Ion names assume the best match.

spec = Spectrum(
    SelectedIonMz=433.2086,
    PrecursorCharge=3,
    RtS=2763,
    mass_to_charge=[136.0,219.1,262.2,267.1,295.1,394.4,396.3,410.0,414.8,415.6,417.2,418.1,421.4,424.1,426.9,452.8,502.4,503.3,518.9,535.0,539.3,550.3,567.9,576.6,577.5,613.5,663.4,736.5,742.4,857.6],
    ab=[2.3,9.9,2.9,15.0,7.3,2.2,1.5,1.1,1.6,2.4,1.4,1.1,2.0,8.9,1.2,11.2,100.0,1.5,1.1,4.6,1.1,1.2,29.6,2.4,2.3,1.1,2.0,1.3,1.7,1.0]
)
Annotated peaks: 262.2 (y2 +DK), 452.8 (y7 2+), 502.4 (y8 2+ +V), 295.1 (b2 +YM), 394.4 (b3 +V), 663.4 (b5 +IR), 576.6 (b9 2+), 267.1 (a2)
Likeliest peptide: YMVIREDEDK [99%]
Modifications: none
Chemical formula: C55H88N14O20S
Calculated monoisotopic mass: 1296.6020 Da
Precursor mass error: +1.5 ppm
Share of listed intensity explained: 64%
From protein: Small ribosomal subunit protein bS6 (rpsF, A6QE47)
Position in protein: 89-98
Organism: Staphylococcus aureus
Order not shown by the fragments: Y1-M2, I4-R5, E6-E8

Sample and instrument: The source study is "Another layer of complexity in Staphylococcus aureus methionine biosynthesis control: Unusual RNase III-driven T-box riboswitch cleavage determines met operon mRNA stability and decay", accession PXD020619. Species: Staphylococcus aureus subsp. aureus str. Newman. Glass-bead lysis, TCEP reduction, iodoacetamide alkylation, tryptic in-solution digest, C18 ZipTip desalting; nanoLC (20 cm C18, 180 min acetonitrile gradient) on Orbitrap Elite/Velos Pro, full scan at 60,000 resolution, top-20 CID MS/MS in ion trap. Digest: trypsin. The spectra were recorded with CID fragmentation. Fragment tolerance: 0.5 m/z.